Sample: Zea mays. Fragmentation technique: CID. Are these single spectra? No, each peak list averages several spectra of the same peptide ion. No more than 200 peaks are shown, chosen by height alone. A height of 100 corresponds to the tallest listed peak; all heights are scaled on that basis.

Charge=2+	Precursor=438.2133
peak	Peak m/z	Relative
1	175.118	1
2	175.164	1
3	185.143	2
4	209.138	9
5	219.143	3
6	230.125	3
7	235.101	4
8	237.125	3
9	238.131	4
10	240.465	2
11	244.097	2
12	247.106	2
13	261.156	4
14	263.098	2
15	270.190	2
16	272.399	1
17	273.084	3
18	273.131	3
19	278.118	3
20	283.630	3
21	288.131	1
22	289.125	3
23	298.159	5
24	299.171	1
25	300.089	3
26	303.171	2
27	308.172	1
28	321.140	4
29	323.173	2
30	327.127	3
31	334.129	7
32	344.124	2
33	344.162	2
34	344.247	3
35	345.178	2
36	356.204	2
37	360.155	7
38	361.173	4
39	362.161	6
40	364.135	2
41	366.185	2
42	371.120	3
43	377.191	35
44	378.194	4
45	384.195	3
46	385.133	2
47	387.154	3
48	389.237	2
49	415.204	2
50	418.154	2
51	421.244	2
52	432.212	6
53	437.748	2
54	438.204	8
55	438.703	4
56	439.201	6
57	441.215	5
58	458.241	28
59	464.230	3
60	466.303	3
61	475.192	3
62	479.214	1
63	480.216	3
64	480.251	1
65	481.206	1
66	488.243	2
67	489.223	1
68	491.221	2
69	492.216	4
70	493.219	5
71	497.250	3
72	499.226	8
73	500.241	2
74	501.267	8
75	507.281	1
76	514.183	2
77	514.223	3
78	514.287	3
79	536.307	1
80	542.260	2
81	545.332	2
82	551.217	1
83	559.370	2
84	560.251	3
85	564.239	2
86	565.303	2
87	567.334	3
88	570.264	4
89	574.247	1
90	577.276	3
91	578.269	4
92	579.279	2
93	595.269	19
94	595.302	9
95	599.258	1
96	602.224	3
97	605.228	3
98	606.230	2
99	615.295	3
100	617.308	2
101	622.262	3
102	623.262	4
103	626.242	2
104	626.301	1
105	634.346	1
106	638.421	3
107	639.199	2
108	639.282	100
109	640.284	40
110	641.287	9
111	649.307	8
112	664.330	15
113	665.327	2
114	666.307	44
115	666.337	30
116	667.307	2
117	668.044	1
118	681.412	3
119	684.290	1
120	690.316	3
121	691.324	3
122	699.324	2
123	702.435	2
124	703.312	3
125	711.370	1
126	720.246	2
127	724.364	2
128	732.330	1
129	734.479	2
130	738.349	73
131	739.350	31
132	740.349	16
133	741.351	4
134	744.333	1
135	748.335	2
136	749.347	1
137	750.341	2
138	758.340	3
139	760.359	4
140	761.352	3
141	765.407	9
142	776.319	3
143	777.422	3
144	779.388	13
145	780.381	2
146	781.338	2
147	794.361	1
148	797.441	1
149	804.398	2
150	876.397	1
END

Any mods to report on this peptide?
No reportable modification.

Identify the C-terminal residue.
Arginine (R).

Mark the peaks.
175.118 y1
377.191 y3
492.216 y4
639.282 y5
738.349 y6
384.195 b3
499.226 b4
570.264 b5
289.125 y2-17
475.192 y4-17
622.262 y5-17
366.185 b3-18
481.206 b4-18
209.138 a2
356.204 a3
542.260 a5
438.204 precursor^2
334.129 internal FDA
362.161 internal VFD
378.194 y3 M+1
438.703 precursor^2 M+1
640.284 y5 M+1
641.287 y5 M+2
739.350 y6 M+1
740.349 y6 M+2
741.351 y6 M+3

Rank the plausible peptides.
#1 HVFDAMR, confident, 98%

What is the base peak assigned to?
The peak at m/z 639.282 is assigned to y5, which represents the last 5 residues (FDAMR), charge 1+.

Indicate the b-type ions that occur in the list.
b3, b4 and b5.